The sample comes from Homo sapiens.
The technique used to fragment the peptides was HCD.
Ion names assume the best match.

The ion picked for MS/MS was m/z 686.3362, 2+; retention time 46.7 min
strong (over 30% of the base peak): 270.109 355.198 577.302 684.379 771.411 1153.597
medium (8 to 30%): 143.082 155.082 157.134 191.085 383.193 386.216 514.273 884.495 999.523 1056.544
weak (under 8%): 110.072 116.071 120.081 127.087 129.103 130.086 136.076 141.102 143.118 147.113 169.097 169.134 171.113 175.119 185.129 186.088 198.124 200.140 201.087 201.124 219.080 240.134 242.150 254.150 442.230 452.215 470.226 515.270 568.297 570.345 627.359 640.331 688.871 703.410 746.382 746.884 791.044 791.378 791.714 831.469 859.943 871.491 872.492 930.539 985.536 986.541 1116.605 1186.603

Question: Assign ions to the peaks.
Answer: 577.302 = y12++, 771.411 = y8+, 270.109 = internal PGD, 1153.597 = y12+, 684.379 = y7+, 1056.544 = y11+, 191.085 = a2+, 884.495 = y9+, 999.523 = y10+, 383.193 = internal PGDI, 514.273 = y5+, 155.082 = internal PG, 386.216 = y4+, 568.297 = y12-H2O++, 175.119 = y1+, 470.226 = internal PGDIS, 627.359 = y6+, 219.080 = b2+, 201.124 = internal IS, 171.113 = internal GL, 127.087 = internal PG-CO, 186.088 = internal QG, 143.118 = internal GL-CO, 242.150 = internal LQ

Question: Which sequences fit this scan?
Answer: SMPGDISGLQGGPR
Assignment confidence: 99%